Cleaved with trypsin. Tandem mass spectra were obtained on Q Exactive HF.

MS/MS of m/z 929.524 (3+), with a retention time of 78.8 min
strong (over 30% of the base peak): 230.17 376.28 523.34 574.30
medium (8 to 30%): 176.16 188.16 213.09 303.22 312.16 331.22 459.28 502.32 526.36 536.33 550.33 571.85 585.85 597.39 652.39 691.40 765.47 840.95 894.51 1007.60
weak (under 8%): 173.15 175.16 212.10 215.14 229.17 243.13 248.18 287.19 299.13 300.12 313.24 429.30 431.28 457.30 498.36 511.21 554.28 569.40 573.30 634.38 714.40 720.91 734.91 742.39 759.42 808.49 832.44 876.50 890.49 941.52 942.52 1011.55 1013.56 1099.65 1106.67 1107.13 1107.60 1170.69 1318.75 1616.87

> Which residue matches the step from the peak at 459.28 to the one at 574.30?
A difference of 115.02 is observed; it matches aspartate (D), residue mass 115.03.

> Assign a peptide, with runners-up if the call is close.
1) [+229.1629]-TQDPAK[+229.1629]APNSPDVLEIEFK[+229.1629] (0.99)

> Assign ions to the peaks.
212.10: internal PN
213.09: internal DP
215.14: internal LE-CO
230.17: intact tag
243.13: internal LE
299.13: internal PNS
300.12: internal SPD
303.22: a1
312.16: internal PDV
331.22: b1
376.28: y1
429.30: internal AK[+229.1629]
431.28: a2
459.28: b2
511.21: internal PNSPD
523.34: y2
526.36: internal PAK[+229.1629]
550.33: b6^2+
554.28: internal PDVLE
574.30: b3
585.85: b7^2+
597.39: internal PAK[+229.1629]A
634.38: b8^2+
652.39: y3
691.40: b9^2+
714.40: a5
734.91: b10^2+
742.39: b5
765.47: y4
808.49: internal PAK[+229.1629]APN
832.44: b12-NH3^2+
840.95: b12^2+
876.50: y5-H2O
890.49: b13^2+
894.51: y5
1007.60: y6
1011.55: b15^2+
1099.65: b6
1106.67: y7
1107.13: y16^2+
1170.69: b7
1318.75: y9
1616.87: y12

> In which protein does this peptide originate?
Argininosuccinate synthase (Ass1, P16460), residues 210 to 228.

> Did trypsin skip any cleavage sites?
Missed cleavages: 1; C-terminal to K6.

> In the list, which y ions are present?
y1, y2, y3, y4, y5, y6, y7, y9, y12 and y16.